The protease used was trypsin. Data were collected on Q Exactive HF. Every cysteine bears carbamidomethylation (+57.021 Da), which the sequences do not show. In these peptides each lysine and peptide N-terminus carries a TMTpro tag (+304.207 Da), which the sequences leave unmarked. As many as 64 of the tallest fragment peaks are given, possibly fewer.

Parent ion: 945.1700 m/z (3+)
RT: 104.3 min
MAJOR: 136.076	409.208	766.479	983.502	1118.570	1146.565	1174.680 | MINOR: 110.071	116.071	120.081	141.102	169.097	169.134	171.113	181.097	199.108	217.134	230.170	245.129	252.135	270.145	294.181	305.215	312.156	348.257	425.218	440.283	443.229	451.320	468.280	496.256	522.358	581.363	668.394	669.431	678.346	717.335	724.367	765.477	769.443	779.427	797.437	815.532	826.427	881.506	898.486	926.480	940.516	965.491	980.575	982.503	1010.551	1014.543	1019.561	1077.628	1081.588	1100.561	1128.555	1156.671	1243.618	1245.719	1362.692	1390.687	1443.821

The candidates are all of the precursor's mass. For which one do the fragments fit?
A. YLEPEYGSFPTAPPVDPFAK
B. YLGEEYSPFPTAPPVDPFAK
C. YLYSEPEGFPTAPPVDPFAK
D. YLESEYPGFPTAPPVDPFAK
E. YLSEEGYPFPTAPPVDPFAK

E. Looking at matched b and y ions, we get 14 for A, 15 for B, 14 for C, 16 for D and 19 for E.

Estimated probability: 0.99
Marked peaks:
120.081,imm. F
136.076,imm. Y
141.102,int. AP-CO
169.097,int. AP
171.113,int. PT-CO
181.097,int. PT-H2O
199.108,int. PT
217.134,int. PF-CO
245.129,int. PF
252.135,int. PTA-H2O
270.145,int. PTA
294.181,int. PPV
305.215,tag ion
312.156,int. PVD
409.208,int. PPVD
440.283,a(1)
443.229,int. PFPT
451.320,y(1)
468.280,b(1)
522.358,y(2)
581.363,b(2)
668.394,b(3)
669.431,y(3)
766.479,y(4)
769.443,a(4)
779.427,b(4)-H2O
797.437,b(4)
881.506,y(5)
898.486,a(5)
926.480,b(5)
965.491,b(6)-H2O
980.575,y(6)
983.502,b(6)
1077.628,y(7)
1118.570,y(18)-NH3 2+
1128.555,b(7)-H2O
1146.565,b(7)
1156.671,y(8)-H2O
1174.680,y(8)
1243.618,b(8)
1245.719,y(9)
1362.692,a(9)
1390.687,b(9)
1443.821,y(11)